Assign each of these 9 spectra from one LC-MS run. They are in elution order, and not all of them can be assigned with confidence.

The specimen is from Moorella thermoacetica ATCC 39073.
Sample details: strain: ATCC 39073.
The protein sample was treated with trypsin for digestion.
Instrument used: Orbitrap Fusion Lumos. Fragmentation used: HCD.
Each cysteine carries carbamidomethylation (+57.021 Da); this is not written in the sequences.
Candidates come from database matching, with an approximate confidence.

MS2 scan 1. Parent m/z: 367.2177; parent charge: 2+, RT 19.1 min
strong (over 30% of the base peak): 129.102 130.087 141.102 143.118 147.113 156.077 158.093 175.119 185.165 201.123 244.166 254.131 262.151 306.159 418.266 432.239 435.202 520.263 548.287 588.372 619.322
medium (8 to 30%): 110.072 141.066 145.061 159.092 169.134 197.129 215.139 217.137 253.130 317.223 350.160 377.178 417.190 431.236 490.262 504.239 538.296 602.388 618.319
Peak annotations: 147.113 y1 +K | 317.223 y3 +GL | 418.266 y4 +T | 588.372 y6 +GL | 145.061 b2 +GS | 129.102 y1-H2O | 130.087 y1-NH3 | 201.123 y4-NH3++
Likeliest peptide: GSGLTGLK via the M+1 peak (confident)
Matched intensity: 20%; Cleavages seen: 4 of 7

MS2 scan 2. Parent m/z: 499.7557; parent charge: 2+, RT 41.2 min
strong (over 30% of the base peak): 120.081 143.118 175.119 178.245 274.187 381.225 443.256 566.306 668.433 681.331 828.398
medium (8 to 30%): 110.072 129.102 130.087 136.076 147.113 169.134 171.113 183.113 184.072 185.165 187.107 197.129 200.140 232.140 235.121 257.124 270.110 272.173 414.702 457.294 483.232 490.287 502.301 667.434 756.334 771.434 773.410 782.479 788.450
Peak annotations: 147.113 y1 +K | 381.225 y3 +PH | 566.306 y5 +NA | 681.331 y6 +D | 828.398 y7 +F | 414.702 y7++ | 171.113 b2 +GI | 129.102 y1-H2O | 130.087 y1-NH3 | 143.118 a2 | 235.121 internal PH | 110.072 imm H | 120.081 imm F
Likeliest peptide: GIFDNAPHK (confident)
Matched intensity: 45%; Cleavages seen: 5 of 8

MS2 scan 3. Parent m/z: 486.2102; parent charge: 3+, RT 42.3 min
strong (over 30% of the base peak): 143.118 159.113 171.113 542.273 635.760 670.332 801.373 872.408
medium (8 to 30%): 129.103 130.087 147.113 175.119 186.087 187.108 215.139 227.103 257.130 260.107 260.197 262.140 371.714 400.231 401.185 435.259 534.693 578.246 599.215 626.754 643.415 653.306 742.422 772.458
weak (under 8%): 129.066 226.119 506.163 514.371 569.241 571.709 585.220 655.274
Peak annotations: 147.113 y1 +K | 260.197 y2 +L | 578.246 y10++ | 635.760 y11++ +D | 187.108 b2 +SV | 129.103 y1-H2O | 130.087 y1-NH3 | 569.241 y10-H2O++ | 626.754 y11-H2O++ | 159.113 a2
Likeliest peptide: SVDSNLPSDDELK + a calcium ion in place of two protons (+37.947 Da) (site open) (tentative)

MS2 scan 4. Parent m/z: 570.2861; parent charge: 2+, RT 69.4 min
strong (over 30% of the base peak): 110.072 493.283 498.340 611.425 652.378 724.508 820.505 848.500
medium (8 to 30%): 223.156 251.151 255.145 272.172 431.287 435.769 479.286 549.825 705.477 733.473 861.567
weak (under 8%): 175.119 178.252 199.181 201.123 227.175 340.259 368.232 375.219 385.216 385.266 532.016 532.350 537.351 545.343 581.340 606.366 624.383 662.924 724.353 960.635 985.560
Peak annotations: none made
Likeliest peptide: unidentified

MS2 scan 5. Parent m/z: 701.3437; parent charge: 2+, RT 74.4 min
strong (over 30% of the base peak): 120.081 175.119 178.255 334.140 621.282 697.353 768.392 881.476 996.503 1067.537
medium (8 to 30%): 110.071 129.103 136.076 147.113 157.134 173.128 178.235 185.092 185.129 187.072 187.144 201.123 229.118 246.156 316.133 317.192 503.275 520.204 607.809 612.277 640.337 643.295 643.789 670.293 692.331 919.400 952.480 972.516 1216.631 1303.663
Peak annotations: 175.119 y1 +R | 246.156 y2 +A | 317.192 y3 +A | 503.275 y4 +W | 640.337 y5 +H | 697.353 y6 +G | 768.392 y7 +A | 881.476 y8 +L | 996.503 y9 +D | 1067.537 y10 +A | 607.809 y11++ +F | 187.072 b2 +AD | 334.140 b3 +F | 520.204 b5 +AD | 316.133 b3-H2O | 692.331 parent-NH3++ | 157.134 internal LA-CO | 185.129 internal LA | 201.123 internal DL-CO | 229.118 internal DL | 110.071 imm H | 120.081 imm F
Likeliest peptide: ADFADLAGHWAAR via the M+1 peak (confident)
Matched intensity: 68%; Cleavages seen: 11 of 12

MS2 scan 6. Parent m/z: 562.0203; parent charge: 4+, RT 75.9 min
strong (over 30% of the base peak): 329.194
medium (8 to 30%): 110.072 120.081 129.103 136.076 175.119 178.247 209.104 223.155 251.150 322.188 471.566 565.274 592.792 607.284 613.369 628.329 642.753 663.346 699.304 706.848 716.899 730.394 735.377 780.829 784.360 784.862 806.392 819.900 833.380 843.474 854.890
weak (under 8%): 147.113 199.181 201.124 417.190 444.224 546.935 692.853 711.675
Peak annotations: 175.119 y1 +R | 329.194 y3 +PG | 444.224 y4 +D | 607.284 y5 +Y | 833.380 y7 +PE | 417.190 y7++ | 699.304 y12++ | 784.360 y14++ +GI | 209.104 b2 +AH | 322.188 b3 +L | 565.274 b5 +QD | 735.377 b7 +IG | 706.848 b13++ | 819.900 b15++ +PE | 223.155 internal HL-CO | 251.150 internal HL | 110.072 imm H | 136.076 imm Y | 784.862 y14++ M+1
Likeliest peptide: AHLQDIGIIGQVEPEYDPGR, carrying a calcium ion in place of two protons (+37.947 Da) at an undetermined site (fairly confident)

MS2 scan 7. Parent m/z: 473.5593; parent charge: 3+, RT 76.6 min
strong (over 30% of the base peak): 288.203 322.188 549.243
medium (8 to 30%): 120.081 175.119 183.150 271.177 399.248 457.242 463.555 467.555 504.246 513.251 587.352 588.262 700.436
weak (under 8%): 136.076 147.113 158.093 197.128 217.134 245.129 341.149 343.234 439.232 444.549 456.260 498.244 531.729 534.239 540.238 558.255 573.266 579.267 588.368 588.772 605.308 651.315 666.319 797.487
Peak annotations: 175.119 y1 +R | 322.188 y2 +F | 531.729 y10++ | 666.319 y13++ +GVL | 444.549 y13+++ | 158.093 y1-NH3 | 579.267 y11-H2O++ | 467.555 parent-H2O+++ | 120.081 imm F
Likeliest peptide: SGVLGVSGLSSDFR with a calcium ion in place of two protons (+37.947 Da); the site is not settled (doubtful); or SGVLGVSGISSDFR with a calcium ion in place of two protons (+37.947 Da); the site is not settled (doubtful)
Mass alone cannot separate the I and L versions.

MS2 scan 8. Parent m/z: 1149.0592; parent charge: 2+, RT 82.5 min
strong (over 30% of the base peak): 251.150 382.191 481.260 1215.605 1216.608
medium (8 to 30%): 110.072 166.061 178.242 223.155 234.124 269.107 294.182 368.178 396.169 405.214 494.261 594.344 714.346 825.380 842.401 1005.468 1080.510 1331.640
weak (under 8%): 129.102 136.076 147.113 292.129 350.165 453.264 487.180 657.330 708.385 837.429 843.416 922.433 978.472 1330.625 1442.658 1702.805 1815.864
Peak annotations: 147.113 y1 +K | 294.182 y2 +F | 494.261 y4 +AE | 657.330 y5 +Y | 714.346 y6 +G | 842.401 y7 +Q | 1005.468 y8 +Y | 1215.605 y10 +PI | 1330.625 y11 +D | 251.150 b2 +IH | 382.191 b3 +M | 481.260 b4 +V | 594.344 b5 +I | 708.385 b6 +N | 837.429 b7 +E | 1080.510 b9 +QD | 129.102 y1-H2O | 405.214 y3-H2O | 825.380 y7-NH3 | 223.155 a2 | 453.264 a4 | 269.107 internal HM | 292.129 internal YQ | 368.178 internal HMV | 487.180 internal NEQD | 110.072 imm H | 136.076 imm Y | 1216.608 y10 M+1 | 1331.640 y11 M+1
Likeliest peptide: IHMVINEQDPIYQGYAEFK via the M+2 peak (confident)
Matched intensity: 83%; Cleavages seen: 15 of 18

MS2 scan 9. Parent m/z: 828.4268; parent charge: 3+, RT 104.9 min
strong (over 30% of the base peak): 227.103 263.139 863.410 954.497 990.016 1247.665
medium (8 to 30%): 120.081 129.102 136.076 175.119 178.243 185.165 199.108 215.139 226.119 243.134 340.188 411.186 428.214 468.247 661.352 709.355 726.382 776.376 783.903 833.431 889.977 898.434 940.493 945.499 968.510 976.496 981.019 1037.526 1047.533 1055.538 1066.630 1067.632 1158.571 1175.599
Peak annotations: 661.352 y6 | 776.376 y7 +D | 863.410 y8 +S | 976.496 y9 +L | 1047.533 y10 +A | 1175.599 y11 +Q | 709.355 y13++ +EI | 428.214 b4 | 726.382 b7 +INA | 968.510 b9 +LE | 129.102 y1-H2O | 1158.571 y11-NH3 | 411.186 b4-NH3 | 340.188 internal LEP | 468.247 internal PEIQ
Likeliest peptide: QVEAINALEPEIQALSDSDLQAK via the M+1 peak (fairly confident); or QVEAINALEPEIQ[Deamidated]ALSDSDLQAK (doubtful)
Deamidation and a 13C precursor both add about 1 Da.
Matched intensity: 27%; Cleavages seen: 10 of 22